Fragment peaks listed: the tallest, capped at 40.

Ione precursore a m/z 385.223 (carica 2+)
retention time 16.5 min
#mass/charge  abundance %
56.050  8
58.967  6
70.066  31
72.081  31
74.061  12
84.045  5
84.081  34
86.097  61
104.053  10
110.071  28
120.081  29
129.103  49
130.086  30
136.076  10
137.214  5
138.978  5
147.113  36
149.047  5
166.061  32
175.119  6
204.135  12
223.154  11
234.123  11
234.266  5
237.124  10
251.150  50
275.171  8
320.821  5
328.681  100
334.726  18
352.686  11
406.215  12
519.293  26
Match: IHIMAGK [very high, 99%]
Matched intensity: 66%
Cleavages seen: 6 of 6
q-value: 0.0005
Species: Psylliodes chrysocephalus
Neutral mass: 768.431 Da
Residues whose order the peaks leave open: none
Peak assignments: 84.08 [imm(K-NH3)], 86.10 [imm(L/I)], 104.05 [imm(M)], 110.07 [imm(H)], 129.10 [y1-H2O], 130.09 [y1-NH3], 147.11 [y1], 204.14 [y2], 223.15 [a2], 251.15 [b2], 275.17 [y3], 328.68 [y6++], 406.22 [y4], 519.29 [y5]

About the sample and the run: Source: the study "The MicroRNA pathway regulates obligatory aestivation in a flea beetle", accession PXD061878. Sample organism: Psylliodes chrysocephalus. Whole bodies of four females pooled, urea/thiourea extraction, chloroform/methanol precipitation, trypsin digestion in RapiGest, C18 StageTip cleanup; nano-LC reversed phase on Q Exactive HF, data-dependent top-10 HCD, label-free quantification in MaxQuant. Sample conditions: material: whole body, adult females (pool of 4). Proteins were digested with trypsin. Fragmentation | HCD.